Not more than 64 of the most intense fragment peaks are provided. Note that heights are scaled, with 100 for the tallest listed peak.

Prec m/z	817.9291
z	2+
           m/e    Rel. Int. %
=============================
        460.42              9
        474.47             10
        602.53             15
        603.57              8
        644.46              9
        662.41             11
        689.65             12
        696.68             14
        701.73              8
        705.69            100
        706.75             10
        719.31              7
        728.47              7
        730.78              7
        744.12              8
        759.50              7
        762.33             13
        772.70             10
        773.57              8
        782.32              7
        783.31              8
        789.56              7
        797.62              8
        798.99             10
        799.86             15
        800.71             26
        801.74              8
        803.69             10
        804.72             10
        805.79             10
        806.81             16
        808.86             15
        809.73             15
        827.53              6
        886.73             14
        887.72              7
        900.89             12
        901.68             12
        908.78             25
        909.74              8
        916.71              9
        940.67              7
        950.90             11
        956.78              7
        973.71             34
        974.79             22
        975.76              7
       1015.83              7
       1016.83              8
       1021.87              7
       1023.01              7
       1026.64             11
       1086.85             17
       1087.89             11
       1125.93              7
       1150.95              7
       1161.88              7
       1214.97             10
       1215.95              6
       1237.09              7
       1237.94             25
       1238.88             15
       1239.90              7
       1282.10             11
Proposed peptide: EGAYGALSNAVQSVLR (0.99)
Modified residues: none | Observed mass: 1633.844 Da | Order taken from the database: E1-A3, G5-A6, A10-V11, S13-R16
Peak labels:
- b_5-H2O, 460.42
- y_4, 474.47
- y_5, 602.53
- y_5 13C, 603.57
- b_7-H2O, 644.46
- b_7, 662.41
- y_13++, 689.65
- y_7, 772.70
- y_8, 886.73
- y_8 13C, 887.72
- y_9, 973.71
- y_9 13C, 974.79
- y_10, 1086.85
- y_10 13C, 1087.89
- y_12, 1214.97
- y_12 13C, 1215.95

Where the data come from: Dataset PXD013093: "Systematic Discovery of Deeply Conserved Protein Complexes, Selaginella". The sample derives from Selaginella moellendorffii. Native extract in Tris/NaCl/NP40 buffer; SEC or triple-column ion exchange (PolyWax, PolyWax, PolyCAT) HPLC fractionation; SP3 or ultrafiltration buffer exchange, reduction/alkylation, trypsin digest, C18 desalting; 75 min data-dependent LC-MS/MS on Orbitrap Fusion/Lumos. Conditions of this sample: run type: fraction series; material: green tissue; extract: native protein extract, size exclusion chromatography; fraction: SEC fraction 04. Digested with trypsin. Data were collected on Orbitrap Fusion Lumos. Low-resolution MS/MS; allow 0.5 m/z on fragment masses.